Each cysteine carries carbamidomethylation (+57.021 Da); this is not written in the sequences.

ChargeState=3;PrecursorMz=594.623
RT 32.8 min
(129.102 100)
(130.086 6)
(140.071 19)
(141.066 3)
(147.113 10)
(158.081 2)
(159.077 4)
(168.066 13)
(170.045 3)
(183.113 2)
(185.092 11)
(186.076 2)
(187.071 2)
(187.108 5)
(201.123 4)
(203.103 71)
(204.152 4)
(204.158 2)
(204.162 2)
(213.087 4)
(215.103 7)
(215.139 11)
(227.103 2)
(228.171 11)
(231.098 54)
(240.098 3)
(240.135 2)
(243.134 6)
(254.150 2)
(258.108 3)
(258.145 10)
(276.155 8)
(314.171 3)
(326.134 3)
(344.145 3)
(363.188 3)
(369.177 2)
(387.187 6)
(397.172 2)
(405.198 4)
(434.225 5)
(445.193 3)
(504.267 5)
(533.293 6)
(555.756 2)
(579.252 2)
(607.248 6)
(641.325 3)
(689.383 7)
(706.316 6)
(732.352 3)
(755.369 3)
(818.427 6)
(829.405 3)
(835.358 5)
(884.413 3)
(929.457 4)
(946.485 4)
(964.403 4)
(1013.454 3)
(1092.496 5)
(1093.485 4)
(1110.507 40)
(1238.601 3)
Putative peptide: TEVDVKPEENHVEEK
Posterior probability: 99%
Modified residues: none
Calculated monoisotopic mass: 1780.8479 Da
Measured neutral mass: 1780.847 Da
Residues the ladder does not order: T1-E2, V3-D4
What each peak is: 129.102 y(1)-H2O; 130.086 y(1)-NH3; 147.113 y(1); 187.108 internal VD-CO; 203.103 y(3) 2+; 213.087 b(2)-H2O; 215.103 internal VD; 227.103 internal PE; 228.171 internal VK; 231.098 b(2); 258.145 y(2)-H2O; 276.155 y(2); 314.171 internal VDV; 326.134 internal EVD-H2O; 344.145 internal EVD; 387.187 y(3)-H2O; 405.198 y(3); 445.193 b(4); 504.267 y(4); 555.756 y(9) 2+; 607.248 internal PEENH; 641.325 y(5); 706.316 internal PEENHV; 755.369 y(6); 884.413 y(7); 1013.454 y(8); 1092.496 y(9)-H2O; 1093.485 y(9)-NH3; 1110.507 y(9); 1238.601 y(10)
Apparently also in the isolation window: LEQEGVVASEK (2+), giving 243.134 b(2); 363.188 y(3); 434.225 y(4); 533.293 y(5); 689.383 y(7); 818.427 y(8); 946.485 y(9)

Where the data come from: Protein digestion was performed with trypsin. The mass spectrometer used for acquisition was Q Exactive.